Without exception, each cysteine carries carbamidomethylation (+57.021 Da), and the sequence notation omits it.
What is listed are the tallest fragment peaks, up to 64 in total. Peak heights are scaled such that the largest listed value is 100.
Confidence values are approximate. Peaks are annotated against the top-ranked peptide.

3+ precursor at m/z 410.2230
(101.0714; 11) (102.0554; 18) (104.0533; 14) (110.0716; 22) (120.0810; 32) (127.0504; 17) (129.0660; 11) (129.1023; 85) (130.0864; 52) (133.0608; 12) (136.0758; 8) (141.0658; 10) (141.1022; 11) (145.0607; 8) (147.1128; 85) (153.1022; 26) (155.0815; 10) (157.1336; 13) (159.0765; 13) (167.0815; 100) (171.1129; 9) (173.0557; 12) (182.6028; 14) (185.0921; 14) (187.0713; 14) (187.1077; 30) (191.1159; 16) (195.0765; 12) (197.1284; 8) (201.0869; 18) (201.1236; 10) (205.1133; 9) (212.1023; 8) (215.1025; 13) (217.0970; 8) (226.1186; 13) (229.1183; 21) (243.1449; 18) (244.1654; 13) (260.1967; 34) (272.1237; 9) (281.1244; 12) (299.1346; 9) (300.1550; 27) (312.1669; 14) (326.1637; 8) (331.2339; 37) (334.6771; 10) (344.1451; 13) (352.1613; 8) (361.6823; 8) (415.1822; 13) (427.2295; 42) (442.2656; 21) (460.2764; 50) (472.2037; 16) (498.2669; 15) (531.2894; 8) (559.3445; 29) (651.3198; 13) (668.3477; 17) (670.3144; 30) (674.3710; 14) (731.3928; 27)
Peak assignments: y1 (147.1128); y2 (260.1967); y3 (331.2339); y4 (460.2764); y5 (559.3445); y6 (674.3710); y7 (731.3928); b3 (243.1449); b5 (427.2295); b6 (498.2669); b8 (670.3144); y1-H2O (129.1023); y1-NH3 (130.0864); y4-H2O (442.2656); b3-NH3 (226.1186); b5-H2O++ (205.1133); internal GGP (212.1023); internal GDV (272.1237); internal GGPS (299.1346); internal VEA (300.1550); internal DVE (344.1451); internal DVEA (415.1822); Imm-E (102.0554)
Candidates: {"KGGPSAGDVEAIK": "almost certain"}
PTMs: none; Formula: C52H89N15O19; Theoretical neutral mass: 1227.6459 Da; Matched intensity: 51%; Backbone bonds with an ion: 9 of 12; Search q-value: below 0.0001; Organism: Mus musculus; Measured neutral mass: 1227.647 Da; Order not shown by the fragments: K1-G3, P4-S5

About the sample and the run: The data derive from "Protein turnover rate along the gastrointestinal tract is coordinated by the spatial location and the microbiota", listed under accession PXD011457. Sample from Mus musculus. The enzyme used for digestion was trypsin. Peptide fragmentation: HCD.